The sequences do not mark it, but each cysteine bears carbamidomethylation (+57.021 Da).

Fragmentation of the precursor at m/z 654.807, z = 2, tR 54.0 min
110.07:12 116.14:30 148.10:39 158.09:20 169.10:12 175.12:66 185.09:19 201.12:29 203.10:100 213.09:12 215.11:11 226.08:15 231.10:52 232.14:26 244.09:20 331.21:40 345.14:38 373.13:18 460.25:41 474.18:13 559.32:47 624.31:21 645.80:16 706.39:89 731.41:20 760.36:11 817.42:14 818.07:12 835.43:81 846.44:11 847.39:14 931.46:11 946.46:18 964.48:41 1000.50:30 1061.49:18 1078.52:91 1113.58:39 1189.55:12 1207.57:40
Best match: SE[+14.0157]NEEFVEVGR
Confidence in the match: strong
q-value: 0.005
Labelled peaks:
158.09	y1-NH3+
175.12	y1+
203.10	a2+
213.09	b2-H2O+
215.11	y2-NH3+
226.08	int NE-H2O
231.10	b2+
232.14	y2+
244.09	int NE
331.21	y3+
345.14	b3+
373.13	int NEE
460.25	y4+
474.18	b4+
559.32	y5+
645.80	parent-H2O++
706.39	y6+
817.42	y7-H2O+
835.43	y7+
946.46	y8-H2O+
964.48	y8+
1061.49	y9-NH3+
1078.52	y9+

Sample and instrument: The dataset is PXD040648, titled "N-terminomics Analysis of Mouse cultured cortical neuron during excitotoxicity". The sample was taken from Mus musculus. Recorded for this sample: strain: C57BL/6; material: primary cortical neurons (embryonic, 7 days in vitro); medium: neurobasal medium with B27; extract: N-terminal peptide enrichment (TAILS); fraction: fraction 1. The digestion used trypsin. MS2 spectra: HCD, acquired on LTQ Orbitrap.